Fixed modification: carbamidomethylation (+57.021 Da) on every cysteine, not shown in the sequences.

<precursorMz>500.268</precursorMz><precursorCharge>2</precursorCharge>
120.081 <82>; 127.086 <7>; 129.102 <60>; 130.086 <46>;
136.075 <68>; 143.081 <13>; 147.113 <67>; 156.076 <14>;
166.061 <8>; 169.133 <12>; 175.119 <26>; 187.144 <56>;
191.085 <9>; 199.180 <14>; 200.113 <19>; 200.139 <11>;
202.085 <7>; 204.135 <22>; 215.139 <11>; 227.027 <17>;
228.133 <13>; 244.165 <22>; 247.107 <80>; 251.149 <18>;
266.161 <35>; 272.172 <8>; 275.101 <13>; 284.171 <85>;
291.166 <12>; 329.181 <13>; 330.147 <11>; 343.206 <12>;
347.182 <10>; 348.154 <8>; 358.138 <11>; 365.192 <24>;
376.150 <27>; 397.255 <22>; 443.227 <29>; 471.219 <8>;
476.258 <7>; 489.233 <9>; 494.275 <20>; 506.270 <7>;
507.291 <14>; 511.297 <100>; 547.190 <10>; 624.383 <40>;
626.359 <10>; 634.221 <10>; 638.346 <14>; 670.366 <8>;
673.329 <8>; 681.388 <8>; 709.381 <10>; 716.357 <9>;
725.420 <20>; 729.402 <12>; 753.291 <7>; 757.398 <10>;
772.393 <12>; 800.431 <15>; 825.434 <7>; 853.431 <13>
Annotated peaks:
m/z 147.113: y1+ +K
m/z 204.135: y2+ +G
m/z 291.166: y3+ +S
m/z 200.139: b2+ +KA
m/z 329.181: b3+ +E
m/z 709.381: b6+ +RSH
m/z 853.431: b8+ +SG
m/z 129.102: y1-H2O+
m/z 130.086: y1-NH3+
m/z 825.434: a8+
Peptide: KAERSHSGK, 80%
Precursor neutral mass: 998.521 Da

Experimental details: Sample: Homo sapiens. For digestion, trypsin was used. The instrument was Orbitrap Exploris 480, and the fragmentation method was HCD.